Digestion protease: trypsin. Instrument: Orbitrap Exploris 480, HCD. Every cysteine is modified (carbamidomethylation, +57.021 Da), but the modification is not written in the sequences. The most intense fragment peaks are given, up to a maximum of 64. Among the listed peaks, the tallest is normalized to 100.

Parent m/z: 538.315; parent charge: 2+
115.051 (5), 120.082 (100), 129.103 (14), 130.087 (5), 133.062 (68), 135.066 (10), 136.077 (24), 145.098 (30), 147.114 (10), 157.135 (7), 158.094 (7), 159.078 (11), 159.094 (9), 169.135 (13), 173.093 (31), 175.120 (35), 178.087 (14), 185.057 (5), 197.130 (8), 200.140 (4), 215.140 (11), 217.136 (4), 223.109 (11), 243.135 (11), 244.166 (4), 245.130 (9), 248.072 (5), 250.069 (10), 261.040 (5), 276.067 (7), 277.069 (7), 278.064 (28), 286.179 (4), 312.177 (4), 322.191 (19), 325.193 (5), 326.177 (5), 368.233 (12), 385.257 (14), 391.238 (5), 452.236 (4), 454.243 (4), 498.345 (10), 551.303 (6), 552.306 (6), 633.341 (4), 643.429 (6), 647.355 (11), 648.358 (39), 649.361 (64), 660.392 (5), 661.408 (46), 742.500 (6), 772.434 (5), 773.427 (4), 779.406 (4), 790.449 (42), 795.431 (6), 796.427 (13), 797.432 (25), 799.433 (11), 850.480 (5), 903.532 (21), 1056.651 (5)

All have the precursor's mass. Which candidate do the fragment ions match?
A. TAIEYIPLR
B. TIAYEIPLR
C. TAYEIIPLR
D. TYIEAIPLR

Which one? A, TAIEYIPLR.

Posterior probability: 0.99
Interpreted peaks:
175.120  y1 +R
385.257  y3 +PL
498.345  y4 +I
661.408  y5 +Y
790.449  y6 +E
903.532  y7 +I
173.093  b2 +TA
286.179  b3 +I
158.094  y1-NH3
368.233  y3-NH3
772.434  y6-H2O
773.427  y6-NH3
145.098  a2
136.077  immonium Y